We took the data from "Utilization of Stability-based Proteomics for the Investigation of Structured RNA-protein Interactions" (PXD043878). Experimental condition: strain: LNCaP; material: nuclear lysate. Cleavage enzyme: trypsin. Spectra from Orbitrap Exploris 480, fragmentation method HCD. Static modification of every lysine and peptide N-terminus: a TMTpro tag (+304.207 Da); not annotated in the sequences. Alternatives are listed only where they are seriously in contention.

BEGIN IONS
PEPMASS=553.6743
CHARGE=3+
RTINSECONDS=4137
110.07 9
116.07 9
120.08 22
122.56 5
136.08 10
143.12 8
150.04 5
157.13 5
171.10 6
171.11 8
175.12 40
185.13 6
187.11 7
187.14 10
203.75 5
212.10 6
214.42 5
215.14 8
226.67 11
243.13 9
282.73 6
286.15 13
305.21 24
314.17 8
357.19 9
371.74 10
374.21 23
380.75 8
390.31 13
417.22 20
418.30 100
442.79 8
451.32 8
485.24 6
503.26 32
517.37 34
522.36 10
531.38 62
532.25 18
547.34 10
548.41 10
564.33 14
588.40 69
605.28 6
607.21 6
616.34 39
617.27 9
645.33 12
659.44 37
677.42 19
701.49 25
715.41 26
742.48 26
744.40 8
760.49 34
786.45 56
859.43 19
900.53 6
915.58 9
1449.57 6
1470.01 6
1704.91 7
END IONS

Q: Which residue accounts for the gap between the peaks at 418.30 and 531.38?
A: The residue mass of leucine or isoleucine (L/I) is 113.08, which matches the gap of 113.08.

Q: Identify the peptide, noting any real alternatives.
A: LLQTIAVLEAQR
Confidence: confident

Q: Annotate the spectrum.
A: 143.12 [int AV-CO] | 157.13 [int IA-CO] | 171.11 [int AV] | 175.12 [y1+] | 185.13 [int IA] | 187.14 [int TI-CO] | 215.14 [int TI] | 243.13 [int LE] | 286.15 [y2-NH3+] | 305.21 [tag ion] | 314.17 [int LEA] | 357.19 [y3-NH3+] | 374.21 [y3+] | 390.31 [a1+] | 418.30 [b1+] | 485.24 [y4-H2O+] | 503.26 [y4+] | 531.38 [b2+] | 616.34 [y5+] | 659.44 [b3+] | 715.41 [y6+] | 742.48 [b4-H2O+] | 760.49 [b4+] | 786.45 [y7+]

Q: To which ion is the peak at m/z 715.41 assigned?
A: m/z 715.41 = y6+; the last 6 residues (VLEAQR), charge 1+.

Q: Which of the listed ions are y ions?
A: y1, y3, y4, y5, y6 and y7.